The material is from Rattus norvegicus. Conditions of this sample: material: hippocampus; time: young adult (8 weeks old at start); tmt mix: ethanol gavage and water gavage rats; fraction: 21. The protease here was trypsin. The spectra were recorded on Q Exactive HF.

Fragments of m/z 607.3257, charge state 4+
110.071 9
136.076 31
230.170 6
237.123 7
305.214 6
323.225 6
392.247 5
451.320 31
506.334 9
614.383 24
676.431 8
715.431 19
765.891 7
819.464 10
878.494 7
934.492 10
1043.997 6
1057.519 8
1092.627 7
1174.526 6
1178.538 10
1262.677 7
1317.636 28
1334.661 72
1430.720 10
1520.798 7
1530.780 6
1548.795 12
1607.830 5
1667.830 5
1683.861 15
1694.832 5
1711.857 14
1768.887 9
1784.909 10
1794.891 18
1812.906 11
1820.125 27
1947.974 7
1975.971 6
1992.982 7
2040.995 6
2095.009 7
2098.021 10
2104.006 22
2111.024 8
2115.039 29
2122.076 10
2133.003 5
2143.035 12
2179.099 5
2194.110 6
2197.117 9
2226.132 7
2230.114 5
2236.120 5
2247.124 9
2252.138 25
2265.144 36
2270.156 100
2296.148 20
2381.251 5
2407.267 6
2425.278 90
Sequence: [TMTpro]-SVGRDDREDITYTYK[TMTpro]
Confidence: 0.99
Molecular formula: C93[13C]14H170N24[15N]4O35 | Theoretical neutral mass: 2425.2734 Da | Share of listed intensity explained: 40% | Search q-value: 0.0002 | Protein match: Protein-glutamine gamma-glutamyltransferase 2 (Tgm2, Q9WVJ6) | Position in protein: 430-444 | Organism: Rattus norvegicus
Peaks accounted for: 136.076 Imm-Y, 305.214 cleaved tag, 392.247 b1, 451.320 y1, 614.383 y2, 715.431 y3, 765.891 b11-H2O 2+, 819.464 b5, 878.494 y4, 934.492 b6, 1092.627 y6, 1317.636 b9-NH3, 1334.661 b9, 1430.720 b10-NH3, 1520.798 a11, 1530.780 b11-H2O, 1548.795 b11, 1607.830 y10, 1683.861 a12, 1694.832 b12-NH3, 1711.857 b12, 1784.909 a13, 1794.891 b13-H2O, 1812.906 b13, 1947.974 a14, 1975.971 b14